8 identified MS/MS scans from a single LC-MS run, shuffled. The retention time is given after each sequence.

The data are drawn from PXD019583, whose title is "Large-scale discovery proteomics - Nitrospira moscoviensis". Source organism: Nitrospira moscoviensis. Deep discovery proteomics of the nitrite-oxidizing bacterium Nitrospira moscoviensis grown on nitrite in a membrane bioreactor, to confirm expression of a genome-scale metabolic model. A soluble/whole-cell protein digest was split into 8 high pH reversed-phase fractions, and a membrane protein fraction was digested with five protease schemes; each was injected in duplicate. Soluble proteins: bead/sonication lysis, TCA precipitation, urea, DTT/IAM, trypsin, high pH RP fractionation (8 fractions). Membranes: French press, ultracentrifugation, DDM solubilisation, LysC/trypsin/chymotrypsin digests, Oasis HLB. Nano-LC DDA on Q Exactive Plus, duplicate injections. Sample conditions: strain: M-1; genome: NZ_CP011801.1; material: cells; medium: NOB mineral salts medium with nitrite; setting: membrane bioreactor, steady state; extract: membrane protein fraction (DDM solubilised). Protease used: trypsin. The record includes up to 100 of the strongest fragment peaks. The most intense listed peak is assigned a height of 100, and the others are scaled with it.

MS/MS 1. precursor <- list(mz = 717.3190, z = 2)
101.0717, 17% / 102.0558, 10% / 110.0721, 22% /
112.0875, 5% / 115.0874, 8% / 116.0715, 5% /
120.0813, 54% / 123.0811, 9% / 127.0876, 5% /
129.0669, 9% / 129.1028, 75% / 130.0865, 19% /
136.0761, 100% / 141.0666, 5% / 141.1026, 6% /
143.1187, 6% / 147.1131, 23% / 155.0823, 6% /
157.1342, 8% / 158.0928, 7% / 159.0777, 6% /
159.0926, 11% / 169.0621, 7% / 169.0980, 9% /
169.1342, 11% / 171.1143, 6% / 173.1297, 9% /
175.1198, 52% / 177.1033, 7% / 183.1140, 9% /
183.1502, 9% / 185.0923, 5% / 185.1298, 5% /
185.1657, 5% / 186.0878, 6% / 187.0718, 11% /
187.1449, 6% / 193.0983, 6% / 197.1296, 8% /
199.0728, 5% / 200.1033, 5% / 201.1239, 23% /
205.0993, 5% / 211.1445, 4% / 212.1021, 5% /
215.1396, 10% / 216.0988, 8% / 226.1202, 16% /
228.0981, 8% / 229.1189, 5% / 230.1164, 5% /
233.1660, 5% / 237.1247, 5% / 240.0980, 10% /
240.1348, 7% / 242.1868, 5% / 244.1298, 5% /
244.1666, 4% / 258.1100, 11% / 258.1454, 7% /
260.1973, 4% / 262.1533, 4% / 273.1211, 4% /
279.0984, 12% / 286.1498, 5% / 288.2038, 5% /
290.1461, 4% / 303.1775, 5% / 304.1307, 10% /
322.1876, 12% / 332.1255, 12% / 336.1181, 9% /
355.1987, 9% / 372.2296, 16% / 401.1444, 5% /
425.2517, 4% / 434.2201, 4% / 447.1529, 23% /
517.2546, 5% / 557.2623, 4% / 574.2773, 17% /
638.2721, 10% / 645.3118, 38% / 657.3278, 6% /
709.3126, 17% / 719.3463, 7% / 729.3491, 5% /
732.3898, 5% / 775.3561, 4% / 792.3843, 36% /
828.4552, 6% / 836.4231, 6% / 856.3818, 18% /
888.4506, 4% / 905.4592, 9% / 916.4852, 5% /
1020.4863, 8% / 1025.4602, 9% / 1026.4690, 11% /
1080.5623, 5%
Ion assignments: 175.1198 is y1, 303.1775 is y2, 434.2201 is y3, 638.2721 is y5, 709.3126 is y6, 856.3818 is y7, 187.0718 is b2, 158.0928 is y1-NH3, 286.1498 is y2-NH3, 517.2546 is y4-CH4SO, 574.2773 is y5-CH4SO, 645.3118 is y6-CH4SO, 792.3843 is y7-CH4SO, 169.0621 is b2-H2O, 332.1255 is b3-H2O, 447.1529 is b4-H2O, 102.0558 is a1, 159.0777 is a2, 336.1181 is int. GYD, 101.0717 is imm. Q, 112.0875 is imm. R-NH3, 120.0813 is imm. F, 136.0761 is imm. Y
Best match: EGYDLFAGM[+15.9949]MQR
Posterior probability: 85%
Other contenders: EGYDLFAGMM[+15.9949]QR (5%)
Too few site-determining ions to place the modification firmly.
Recorded at 27.0 min

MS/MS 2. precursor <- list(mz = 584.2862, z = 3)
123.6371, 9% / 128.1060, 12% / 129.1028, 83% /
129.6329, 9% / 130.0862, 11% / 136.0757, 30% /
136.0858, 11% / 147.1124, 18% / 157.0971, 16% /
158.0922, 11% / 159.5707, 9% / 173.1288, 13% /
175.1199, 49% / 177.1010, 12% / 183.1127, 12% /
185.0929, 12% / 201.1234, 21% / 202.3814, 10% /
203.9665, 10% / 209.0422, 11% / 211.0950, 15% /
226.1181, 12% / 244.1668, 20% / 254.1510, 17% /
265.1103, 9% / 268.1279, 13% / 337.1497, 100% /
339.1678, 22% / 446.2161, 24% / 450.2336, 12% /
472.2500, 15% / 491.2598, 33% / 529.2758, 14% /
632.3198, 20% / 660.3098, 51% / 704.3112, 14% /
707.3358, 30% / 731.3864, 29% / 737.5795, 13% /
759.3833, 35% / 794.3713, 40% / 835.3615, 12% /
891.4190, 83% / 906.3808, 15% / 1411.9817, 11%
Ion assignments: 175.1199 is y1, 491.2598 is y4, 707.3358 is y6, 794.3713 is y7, 891.4190 is y8, 446.2161 is y8++, 472.2500 is b4, 529.2758 is b5, 660.3098 is b6, 759.3833 is b7, 158.0922 is y1-NH3, 632.3198 is a6, 731.3864 is a7
Best match: SRVEGMVTPSTDQSTR
Posterior probability: 99%
Other contenders: none
Recorded at 12.8 min

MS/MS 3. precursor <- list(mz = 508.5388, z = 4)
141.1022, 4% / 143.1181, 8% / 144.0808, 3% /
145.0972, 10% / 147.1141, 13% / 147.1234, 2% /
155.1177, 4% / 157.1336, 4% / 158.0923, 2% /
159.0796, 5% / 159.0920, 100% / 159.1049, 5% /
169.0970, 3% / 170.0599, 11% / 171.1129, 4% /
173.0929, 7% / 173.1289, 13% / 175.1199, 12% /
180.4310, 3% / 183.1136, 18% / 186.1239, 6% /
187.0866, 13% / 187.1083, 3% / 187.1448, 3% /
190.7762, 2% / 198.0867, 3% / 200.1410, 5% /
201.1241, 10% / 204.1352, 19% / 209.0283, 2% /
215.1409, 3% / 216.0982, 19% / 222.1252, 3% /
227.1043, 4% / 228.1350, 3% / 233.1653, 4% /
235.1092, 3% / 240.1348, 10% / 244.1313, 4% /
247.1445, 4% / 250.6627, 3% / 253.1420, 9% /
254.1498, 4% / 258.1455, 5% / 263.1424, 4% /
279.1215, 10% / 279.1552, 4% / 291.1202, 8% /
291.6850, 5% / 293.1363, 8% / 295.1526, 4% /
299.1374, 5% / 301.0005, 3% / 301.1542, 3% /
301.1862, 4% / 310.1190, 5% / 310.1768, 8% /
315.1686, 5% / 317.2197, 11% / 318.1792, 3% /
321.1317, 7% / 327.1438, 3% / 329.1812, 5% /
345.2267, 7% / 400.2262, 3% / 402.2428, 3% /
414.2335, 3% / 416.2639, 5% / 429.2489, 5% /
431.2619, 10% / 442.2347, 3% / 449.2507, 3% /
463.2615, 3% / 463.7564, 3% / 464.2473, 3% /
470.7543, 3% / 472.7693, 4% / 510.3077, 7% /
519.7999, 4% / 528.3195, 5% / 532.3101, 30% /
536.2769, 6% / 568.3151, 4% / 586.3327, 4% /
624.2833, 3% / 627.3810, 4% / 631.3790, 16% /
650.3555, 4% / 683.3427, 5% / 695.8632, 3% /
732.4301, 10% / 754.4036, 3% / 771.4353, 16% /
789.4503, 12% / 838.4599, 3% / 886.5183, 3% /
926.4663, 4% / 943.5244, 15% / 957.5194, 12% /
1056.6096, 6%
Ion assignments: 147.1141 is y1, 204.1352 is y2, 317.2197 is y3, 431.2619 is y4, 532.3101 is y5, 631.3790 is y6, 732.4301 is y7, 789.4503 is y8, 186.1239 is b2, 301.1542 is b3, 429.2489 is b4, 528.3195 is b5, 627.3810 is b6, 943.5244 is b10, 1056.6096 is b11, 650.3555 is b13++, 187.1083 is y2-NH3, 414.2335 is y4-NH3, 258.1455 is y5-NH3++, 771.4353 is y8-H2O, 957.5194 is y9-H2O, 169.0970 is b2-NH3, 510.3077 is b5-H2O, 463.2615 is b10-H2O++, 463.7564 is b10-NH3++, 519.7999 is b11-H2O++, 143.1181 is int. GI-CO, 145.0972 is int. TA-CO, 171.1129 is int. GI, 173.0929 is int. TA, 173.1289 is int. VT-CO, 183.1136 is int. VT-H2O, 198.0867 is int. TN-H2O, 200.1410 is int. NL-CO, 201.1241 is int. VT, 216.0982 is int. TN, 228.1350 is int. NL, 244.1313 is int. DK, 315.1686 is int. VTN, 329.1812 is int. TNL, 159.0920 is imm. W
Best match: KGDKVVTASGIWGTVTNLGK
Posterior probability: 99%
Other contenders: none
Recorded at 28.2 min

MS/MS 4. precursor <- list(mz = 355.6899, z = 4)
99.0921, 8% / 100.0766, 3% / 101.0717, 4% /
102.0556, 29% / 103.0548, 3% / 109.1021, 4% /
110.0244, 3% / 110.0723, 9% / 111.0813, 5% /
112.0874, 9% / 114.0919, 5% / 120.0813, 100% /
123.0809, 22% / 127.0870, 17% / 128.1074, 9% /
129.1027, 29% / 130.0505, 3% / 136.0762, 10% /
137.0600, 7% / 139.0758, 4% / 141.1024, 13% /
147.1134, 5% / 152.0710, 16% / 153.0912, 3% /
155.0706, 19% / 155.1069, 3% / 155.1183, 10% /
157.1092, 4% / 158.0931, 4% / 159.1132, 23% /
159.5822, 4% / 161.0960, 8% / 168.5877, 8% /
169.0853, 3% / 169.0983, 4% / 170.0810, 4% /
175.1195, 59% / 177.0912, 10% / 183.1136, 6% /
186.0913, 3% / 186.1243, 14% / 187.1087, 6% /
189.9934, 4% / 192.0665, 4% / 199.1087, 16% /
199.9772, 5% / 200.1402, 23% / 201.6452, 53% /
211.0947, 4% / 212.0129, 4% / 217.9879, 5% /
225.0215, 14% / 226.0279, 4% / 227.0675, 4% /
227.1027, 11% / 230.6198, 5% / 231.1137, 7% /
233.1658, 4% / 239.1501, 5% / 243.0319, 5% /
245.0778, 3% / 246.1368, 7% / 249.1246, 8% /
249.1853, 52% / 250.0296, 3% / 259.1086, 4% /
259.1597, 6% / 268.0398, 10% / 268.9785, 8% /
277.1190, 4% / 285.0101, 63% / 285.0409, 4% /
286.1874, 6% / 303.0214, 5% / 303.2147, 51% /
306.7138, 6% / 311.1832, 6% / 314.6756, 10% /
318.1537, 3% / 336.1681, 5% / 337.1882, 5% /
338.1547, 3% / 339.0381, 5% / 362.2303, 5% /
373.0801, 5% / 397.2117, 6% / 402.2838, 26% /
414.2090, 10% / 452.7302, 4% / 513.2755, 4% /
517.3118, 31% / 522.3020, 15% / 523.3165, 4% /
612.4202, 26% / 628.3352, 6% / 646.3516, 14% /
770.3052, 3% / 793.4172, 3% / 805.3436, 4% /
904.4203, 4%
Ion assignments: 175.1195 is y1, 303.2147 is y2, 402.2838 is y3, 201.6452 is y3++, 517.3118 is y4, 259.1597 is y4++, 646.3516 is y5, 793.4172 is y6, 397.2117 is y6++, 157.1092 is y1-H2O, 158.0931 is y1-NH3, 286.1874 is y2-NH3, 628.3352 is y5-H2O, 314.6756 is y5-H2O++, 452.7302 is y7-H2O++, 186.1243 is a2, 414.2090 is int. RQE, 513.2755 is int. VRQE, 101.0717 is imm. Q, 102.0556 is imm. E, 112.0874 is imm. R-NH3, 120.0813 is imm. F
Best match: NVRQEFEDVKR
Posterior probability: 99%
Other contenders: none
Recorded at 13.0 min

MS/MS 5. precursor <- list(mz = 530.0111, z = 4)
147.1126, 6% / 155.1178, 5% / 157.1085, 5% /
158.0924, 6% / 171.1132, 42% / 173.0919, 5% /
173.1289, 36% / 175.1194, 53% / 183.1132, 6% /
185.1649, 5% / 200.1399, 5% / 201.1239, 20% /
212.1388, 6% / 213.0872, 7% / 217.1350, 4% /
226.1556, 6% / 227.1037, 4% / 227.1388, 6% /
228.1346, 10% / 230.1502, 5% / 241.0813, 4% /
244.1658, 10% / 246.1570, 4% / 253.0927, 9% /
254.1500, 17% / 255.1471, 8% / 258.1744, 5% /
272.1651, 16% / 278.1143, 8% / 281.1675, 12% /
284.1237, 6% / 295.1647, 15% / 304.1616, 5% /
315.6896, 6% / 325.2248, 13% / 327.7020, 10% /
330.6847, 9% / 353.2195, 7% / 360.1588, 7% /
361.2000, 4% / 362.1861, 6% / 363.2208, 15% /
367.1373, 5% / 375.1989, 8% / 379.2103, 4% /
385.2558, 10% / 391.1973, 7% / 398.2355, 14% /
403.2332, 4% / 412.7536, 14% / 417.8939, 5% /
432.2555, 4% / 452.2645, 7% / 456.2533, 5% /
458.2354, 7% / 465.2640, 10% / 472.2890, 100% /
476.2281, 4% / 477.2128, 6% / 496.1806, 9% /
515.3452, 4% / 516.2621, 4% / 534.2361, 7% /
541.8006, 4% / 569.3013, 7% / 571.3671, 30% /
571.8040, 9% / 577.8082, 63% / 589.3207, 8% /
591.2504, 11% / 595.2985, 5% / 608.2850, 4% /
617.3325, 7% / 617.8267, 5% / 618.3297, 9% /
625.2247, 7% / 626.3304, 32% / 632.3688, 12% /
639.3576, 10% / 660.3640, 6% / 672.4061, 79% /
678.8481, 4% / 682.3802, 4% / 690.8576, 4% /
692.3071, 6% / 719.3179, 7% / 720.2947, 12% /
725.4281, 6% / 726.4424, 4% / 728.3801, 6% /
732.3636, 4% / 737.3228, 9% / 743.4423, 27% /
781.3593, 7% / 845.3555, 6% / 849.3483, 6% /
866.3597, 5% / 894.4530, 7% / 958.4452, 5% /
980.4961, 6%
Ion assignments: 175.1194 is y1, 304.1616 is y2, 403.2332 is y3, 639.3576 is y5, 398.2355 is y6++, 577.8082 is y9++, 626.3304 is y10++, 417.8939 is y10+++, 690.8576 is y11++, 379.2103 is b3, 608.2850 is b6, 737.3228 is b7, 866.3597 is b8, 157.1085 is y1-H2O, 158.0924 is y1-NH3, 569.3013 is y9-NH3++, 617.3325 is y10-H2O++, 617.8267 is y10-NH3++, 361.2000 is b3-H2O, 362.1861 is b3-NH3, 476.2281 is b4-H2O, 477.2128 is b4-NH3, 534.2361 is b5-NH3, 591.2504 is b6-NH3, 719.3179 is b7-H2O, 720.2947 is b7-NH3, 360.1588 is b7-H2O++, 849.3483 is b8-NH3, 367.1373 is int. HDGG
Best match: QLHDGGEEPPFDRHVVER
Posterior probability: 99%
Other contenders: none
Probably co-isolated: RPPTHAVSQPDAIDDAIRR/4 at m/z 529.53, with 452.2645 is b4, 515.3452 is y4, 589.3207 is b5, 660.3640 is b6
Recorded at 15.1 min

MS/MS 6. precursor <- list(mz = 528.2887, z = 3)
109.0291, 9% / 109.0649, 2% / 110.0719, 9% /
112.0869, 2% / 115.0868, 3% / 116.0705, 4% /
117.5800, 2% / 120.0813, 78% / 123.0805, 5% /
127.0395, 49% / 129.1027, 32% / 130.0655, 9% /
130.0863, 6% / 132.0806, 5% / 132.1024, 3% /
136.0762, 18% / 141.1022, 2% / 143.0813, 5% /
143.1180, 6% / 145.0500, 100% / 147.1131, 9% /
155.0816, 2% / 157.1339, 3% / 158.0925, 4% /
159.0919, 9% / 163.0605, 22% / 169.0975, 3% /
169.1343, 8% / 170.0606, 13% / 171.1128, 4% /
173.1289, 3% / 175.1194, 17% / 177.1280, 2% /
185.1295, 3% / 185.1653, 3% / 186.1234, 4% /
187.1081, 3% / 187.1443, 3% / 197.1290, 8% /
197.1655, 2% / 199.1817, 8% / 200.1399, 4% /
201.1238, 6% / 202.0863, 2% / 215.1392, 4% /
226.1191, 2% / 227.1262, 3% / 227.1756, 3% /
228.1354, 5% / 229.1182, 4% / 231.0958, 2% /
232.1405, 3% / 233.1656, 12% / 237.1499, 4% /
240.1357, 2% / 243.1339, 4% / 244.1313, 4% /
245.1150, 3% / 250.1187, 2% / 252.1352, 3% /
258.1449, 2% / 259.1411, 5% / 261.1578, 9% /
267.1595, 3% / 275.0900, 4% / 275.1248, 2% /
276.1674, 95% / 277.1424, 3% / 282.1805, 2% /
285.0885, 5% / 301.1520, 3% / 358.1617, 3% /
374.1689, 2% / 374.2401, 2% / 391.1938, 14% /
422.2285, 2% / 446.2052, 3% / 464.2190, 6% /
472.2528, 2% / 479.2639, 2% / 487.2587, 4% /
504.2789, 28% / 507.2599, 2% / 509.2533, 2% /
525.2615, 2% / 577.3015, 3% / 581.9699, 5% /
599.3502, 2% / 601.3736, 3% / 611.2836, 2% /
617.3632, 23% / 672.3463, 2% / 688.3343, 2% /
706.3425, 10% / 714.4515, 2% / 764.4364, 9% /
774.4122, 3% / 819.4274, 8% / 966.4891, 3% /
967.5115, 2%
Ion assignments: 175.1194 is y1, 276.1674 is y2, 391.1938 is y3, 504.2789 is y4, 617.3632 is y5, 764.4364 is y6, 464.2190 is b4, 577.3015 is b5, 706.3425 is b6, 819.4274 is b7, 966.4891 is b8, 158.0925 is y1-NH3, 259.1411 is y2-NH3, 374.1689 is y3-NH3, 244.1313 is y4-NH3++, 599.3502 is y5-H2O, 446.2052 is b4-H2O, 688.3343 is b6-H2O, 186.1234 is int. GK, 199.1817 is int. IL-CO, 201.1238 is int. DL-CO, 215.1392 is int. LE-CO, 227.1756 is int. IL, 229.1182 is int. DL, 243.1339 is int. LE, 301.1520 is int. GKD, 358.1617 is int. DLE, 112.0869 is imm. R-NH3, 120.0813 is imm. F, 136.0762 is imm. Y
Best match: YGKDLELFILDTR
Posterior probability: 99%
Other contenders: none
Recorded at 31.8 min

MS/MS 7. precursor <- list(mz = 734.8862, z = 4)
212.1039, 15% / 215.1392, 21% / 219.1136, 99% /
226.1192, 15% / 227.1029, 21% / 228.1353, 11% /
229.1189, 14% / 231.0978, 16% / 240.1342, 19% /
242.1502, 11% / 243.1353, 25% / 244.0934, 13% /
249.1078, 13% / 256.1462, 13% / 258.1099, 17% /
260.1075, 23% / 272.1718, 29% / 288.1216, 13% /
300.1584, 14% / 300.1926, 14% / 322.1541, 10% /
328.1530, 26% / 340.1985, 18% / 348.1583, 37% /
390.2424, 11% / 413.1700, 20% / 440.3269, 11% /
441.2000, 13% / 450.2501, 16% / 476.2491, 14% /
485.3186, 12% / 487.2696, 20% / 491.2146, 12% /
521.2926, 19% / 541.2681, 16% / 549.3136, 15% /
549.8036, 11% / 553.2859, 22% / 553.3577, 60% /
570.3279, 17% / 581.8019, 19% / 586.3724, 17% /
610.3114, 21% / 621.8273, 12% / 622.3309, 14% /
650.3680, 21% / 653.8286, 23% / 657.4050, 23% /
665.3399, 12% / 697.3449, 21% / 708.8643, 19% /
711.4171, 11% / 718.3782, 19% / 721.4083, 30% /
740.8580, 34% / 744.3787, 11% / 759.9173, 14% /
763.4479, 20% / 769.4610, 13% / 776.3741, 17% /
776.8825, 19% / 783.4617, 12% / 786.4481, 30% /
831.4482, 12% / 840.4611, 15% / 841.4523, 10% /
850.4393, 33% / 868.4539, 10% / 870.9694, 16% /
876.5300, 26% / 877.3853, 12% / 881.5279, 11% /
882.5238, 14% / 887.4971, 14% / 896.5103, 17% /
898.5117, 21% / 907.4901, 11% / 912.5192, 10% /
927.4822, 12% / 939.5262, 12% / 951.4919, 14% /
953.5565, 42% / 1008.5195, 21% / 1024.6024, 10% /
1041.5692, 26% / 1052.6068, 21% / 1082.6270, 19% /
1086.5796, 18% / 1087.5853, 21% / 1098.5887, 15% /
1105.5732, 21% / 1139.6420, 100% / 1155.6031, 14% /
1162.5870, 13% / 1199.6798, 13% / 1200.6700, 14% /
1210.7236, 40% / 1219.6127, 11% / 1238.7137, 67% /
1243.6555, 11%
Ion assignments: 322.1541 is y2, 450.2501 is y3, 549.3136 is y4, 650.3680 is y5, 721.4083 is y6, 850.4393 is y7, 951.4919 is y8, 476.2491 is y8++, 1008.5195 is y9, 1105.5732 is y10, 553.2859 is y10++, 1162.5870 is y11, 581.8019 is y11++, 1219.6127 is y12, 610.3114 is y12++, 653.8286 is y13++, 697.3449 is y14++, 740.8580 is y15++, 776.3741 is y16++, 300.1926 is b3, 769.4610 is b7, 882.5238 is b8, 1082.6270 is b10, 1139.6420 is b11, 570.3279 is b11++, 1238.7137 is b12, 485.3186 is y4-CH4SO, 586.3724 is y5-CH4SO, 657.4050 is y6-CH4SO, 786.4481 is y7-CH4SO, 887.4971 is y8-CH4SO, 1041.5692 is y10-CH4SO, 521.2926 is y10-CH4SO++, 1098.5887 is y11-CH4SO, 549.8036 is y11-CH4SO++, 621.8273 is y13-CH4SO++, 665.3399 is y14-CH4SO++, 708.8643 is y15-CH4SO++, 744.3787 is y16-CH4SO++, 907.4901 is b19-H2O++, 1210.7236 is a12, 212.1039 is int. GGP, 258.1099 is int. AEG, 288.1216 is int. GTE, 622.3309 is y13-CH4SO++ isotope, 776.8825 is y16++ isotope
Best match: SVIEALRLAEGVFASSSGGPGTEATVKM[+15.9949]R
Posterior probability: 99%
Other contenders: none
Recorded at 36.5 min

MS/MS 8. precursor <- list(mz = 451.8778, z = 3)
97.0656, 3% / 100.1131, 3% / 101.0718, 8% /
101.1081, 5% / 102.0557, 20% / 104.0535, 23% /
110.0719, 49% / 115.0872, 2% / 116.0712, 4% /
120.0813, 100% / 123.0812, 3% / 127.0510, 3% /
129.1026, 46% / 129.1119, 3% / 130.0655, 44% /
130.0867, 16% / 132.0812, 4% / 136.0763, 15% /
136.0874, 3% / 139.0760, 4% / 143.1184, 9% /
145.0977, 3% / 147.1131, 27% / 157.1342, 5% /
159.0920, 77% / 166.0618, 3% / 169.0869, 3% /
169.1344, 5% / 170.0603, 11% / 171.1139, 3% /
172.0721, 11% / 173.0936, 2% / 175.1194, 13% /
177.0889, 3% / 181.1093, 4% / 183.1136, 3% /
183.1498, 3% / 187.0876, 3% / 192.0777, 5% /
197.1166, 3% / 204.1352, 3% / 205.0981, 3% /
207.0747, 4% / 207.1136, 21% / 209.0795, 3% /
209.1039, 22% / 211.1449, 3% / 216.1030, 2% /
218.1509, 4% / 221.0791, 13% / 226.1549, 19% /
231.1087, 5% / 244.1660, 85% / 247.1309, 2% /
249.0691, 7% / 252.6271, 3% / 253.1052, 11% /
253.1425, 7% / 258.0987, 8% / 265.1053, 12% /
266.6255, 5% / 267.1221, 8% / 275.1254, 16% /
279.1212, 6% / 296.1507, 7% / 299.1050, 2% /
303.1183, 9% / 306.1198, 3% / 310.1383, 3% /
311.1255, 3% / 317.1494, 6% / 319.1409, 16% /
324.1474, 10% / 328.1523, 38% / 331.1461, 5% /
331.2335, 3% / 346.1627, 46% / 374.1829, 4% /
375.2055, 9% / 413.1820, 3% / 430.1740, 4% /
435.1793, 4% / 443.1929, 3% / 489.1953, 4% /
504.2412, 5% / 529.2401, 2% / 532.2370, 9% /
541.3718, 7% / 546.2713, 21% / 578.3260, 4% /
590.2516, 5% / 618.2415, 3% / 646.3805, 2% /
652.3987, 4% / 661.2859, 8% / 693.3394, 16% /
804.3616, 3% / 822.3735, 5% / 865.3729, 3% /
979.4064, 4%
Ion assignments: 147.1131 is y1, 244.1660 is y2, 375.2055 is y3, 546.2713 is y5, 693.3394 is y6, 822.3735 is y7, 209.1039 is b2, 346.1627 is b3, 532.2370 is b4, 266.6255 is b4++, 661.2859 is b5, 331.1461 is b5++, 865.3729 is b7, 129.1026 is y1-H2O, 130.0867 is y1-NH3, 226.1549 is y2-H2O, 529.2401 is y5-NH3, 328.1523 is b3-H2O, 181.1093 is a2, 172.0721 is int. GN, 205.0981 is int. FG, 247.1309 is int. HH-CO, 275.1254 is int. HH, 296.1507 is int. HW-CO, 319.1409 is int. FGN, 324.1474 is int. HW, 590.2516 is int. HHWE, 101.1081 is imm. K, 102.0557 is imm. E, 104.0535 is imm. M, 110.0719 is imm. H, 120.0813 is imm. F, 159.0920 is imm. W
Best match: AHHWEFGNMPK
Posterior probability: 99%
Other contenders: none
Recorded at 17.0 min